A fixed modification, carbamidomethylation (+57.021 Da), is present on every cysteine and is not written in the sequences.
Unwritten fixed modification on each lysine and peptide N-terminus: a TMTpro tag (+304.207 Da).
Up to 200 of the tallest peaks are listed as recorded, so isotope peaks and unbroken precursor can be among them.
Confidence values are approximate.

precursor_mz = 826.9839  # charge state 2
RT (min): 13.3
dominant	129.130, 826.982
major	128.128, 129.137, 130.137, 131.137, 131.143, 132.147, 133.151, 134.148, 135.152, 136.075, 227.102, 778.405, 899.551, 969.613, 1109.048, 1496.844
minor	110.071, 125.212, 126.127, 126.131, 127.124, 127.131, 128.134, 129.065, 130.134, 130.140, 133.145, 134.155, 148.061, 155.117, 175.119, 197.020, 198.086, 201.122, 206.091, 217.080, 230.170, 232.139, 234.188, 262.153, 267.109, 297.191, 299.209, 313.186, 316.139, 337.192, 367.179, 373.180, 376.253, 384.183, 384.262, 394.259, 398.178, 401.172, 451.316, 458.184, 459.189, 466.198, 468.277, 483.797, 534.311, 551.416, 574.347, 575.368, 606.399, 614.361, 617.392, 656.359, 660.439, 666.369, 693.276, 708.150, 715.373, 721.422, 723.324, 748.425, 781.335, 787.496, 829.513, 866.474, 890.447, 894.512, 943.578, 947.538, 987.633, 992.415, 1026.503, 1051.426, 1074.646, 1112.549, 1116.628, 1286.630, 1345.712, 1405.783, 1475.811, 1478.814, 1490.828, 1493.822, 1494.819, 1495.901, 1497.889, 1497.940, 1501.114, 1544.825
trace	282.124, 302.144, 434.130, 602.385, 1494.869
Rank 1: AIQAVLSLYASGR - 0.55
Peaks accounted for: tag reporter 126.127, tag reporter 126.131, tag reporter 127.124, tag reporter 127.131, tag reporter 128.128, tag reporter 128.134, tag reporter 129.130, tag reporter 129.137, tag reporter 130.134, tag reporter 130.137, tag reporter 130.140, tag reporter 131.137, tag reporter 131.143, tag reporter 132.147, tag reporter 133.145, tag reporter 133.151, tag reporter 134.148, tag reporter 134.155, tag reporter 135.152, immonium Y 136.075, y1+ 175.119, y2+ 232.139, y3-NH3+ 302.144, y4-NH3+ 373.180, b1+ 376.253, b3+ 617.392, y6+ 666.369, b5+ 787.496, precursor++ 826.982, y8+ 866.474, y9-H2O+ 947.538, b7-H2O+ 969.613, b7+ 987.633

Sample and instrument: Source organism: Homo sapiens. The sample: run type: fraction series; material: spinal cord tissue; extract: high-pH reversed-phase peptide fraction; fraction: 49. For digestion, trypsin was used. Recorded with HCD fragmentation (instrument: Orbitrap Astral).